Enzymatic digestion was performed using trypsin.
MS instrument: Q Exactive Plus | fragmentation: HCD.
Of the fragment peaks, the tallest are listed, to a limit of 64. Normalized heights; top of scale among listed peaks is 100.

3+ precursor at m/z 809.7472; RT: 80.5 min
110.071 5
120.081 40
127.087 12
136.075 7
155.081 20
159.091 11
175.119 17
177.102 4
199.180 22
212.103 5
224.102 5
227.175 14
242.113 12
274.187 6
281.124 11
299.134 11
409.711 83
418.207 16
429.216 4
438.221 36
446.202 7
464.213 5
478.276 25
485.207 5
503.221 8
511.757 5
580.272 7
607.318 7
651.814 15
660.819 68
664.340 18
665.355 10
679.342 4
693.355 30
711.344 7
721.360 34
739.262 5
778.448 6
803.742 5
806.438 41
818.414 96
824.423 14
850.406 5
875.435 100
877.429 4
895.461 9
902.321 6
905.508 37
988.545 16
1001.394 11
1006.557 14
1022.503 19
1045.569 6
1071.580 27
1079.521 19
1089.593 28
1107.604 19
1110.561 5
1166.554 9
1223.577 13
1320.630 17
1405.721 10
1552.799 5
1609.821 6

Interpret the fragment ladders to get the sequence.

From precursor m/z 809.7472 and charge 3+, the neutral mass comes to 2426.220 Da.

y-ion series, C-terminus onward, starting at 19.018 (water plus a proton):
y1 175.119: +156.101 = R
y2 274.187: +99.068 = V
y4 478.276: +204.089 = tentatively F + G, order unknown
y5 607.318: +129.042 = E
y6 664.340: +57.022 = G
y7 721.360: +57.020 = G
y8 818.414: +97.054 = P
y9 875.435: +57.021 = G
y10 1022.503: +147.068 = F
y11 1079.521: +57.018 = G
y12 1166.554: +87.033 = S
y13 1223.577: +57.023 = G
y14 1320.630: +97.053 = P
Going from the last y ion to the whole peptide (MH+): 1106.60 = an open gap

b ladder from the N-terminus, baseline proton = 1.007:
b2 227.175: +226.168 = maybe L/I + L/I
b? 693.355: +466.180 = an open gap
b? 806.438: +113.083 = L/I
b? 905.508: +99.070 = V
b? 1006.557: +101.049 = T
b? 1107.604: +101.047 = T
b? 1405.721: +298.117 = an open gap
b? 1552.799: +147.078 = F
b? 1609.821: +57.022 = G

Putting the steps together: <226.168><466.180>LVTTPGSGFGPGGE<204.089>VR. This is not a full sequence. Read L as L or I.

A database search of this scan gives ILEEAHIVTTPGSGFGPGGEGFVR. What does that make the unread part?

The gap of 226.168 is IL, calculated 226.168.
The gap of 466.180 is EEAH, calculated 466.181.
The gap of 204.089 is GF, calculated 204.090.
Peptide mass: 2426.223 Da (calculated).

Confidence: 0.99
Fragment matches: 110.071 (immonium H), 120.081 (immonium F), 127.087 (int PG-CO), 155.081 (int PG), 175.119 (y(1)), 199.180 (a(2)), 212.103 (int GPG), 224.102 (int PGS-H2O), 227.175 (b(2)), 242.113 (int PGS), 274.187 (y(2)), 299.134 (int PGSG), 409.711 (y(8)^2), 429.216 (y(9)-H2O^2), 438.221 (y(9)^2), 446.202 (int PGSGF), 478.276 (y(4)), 503.221 (int PGSGFG), 511.757 (y(10)^2), 607.318 (y(5)), 651.814 (y(14)-H2O^2), 660.819 (y(14)^2), 664.340 (y(6)), 693.355 (b(6)), 711.344 (y(15)^2), 721.360 (y(7)), 778.448 (a(7)), 803.742 (parent-H2O^3), 806.438 (b(7)), 818.414 (y(8)), 875.435 (y(9)), 905.508 (b(8)), 988.545 (b(9)-H2O), 1006.557 (b(9)), 1022.503 (y(10)), 1079.521 (y(11)), 1089.593 (b(10)-H2O), 1107.604 (b(10)), 1166.554 (y(12)), 1223.577 (y(13)), 1320.630 (y(14)), 1405.721 (b(14)), 1552.799 (b(15)), 1609.821 (b(16))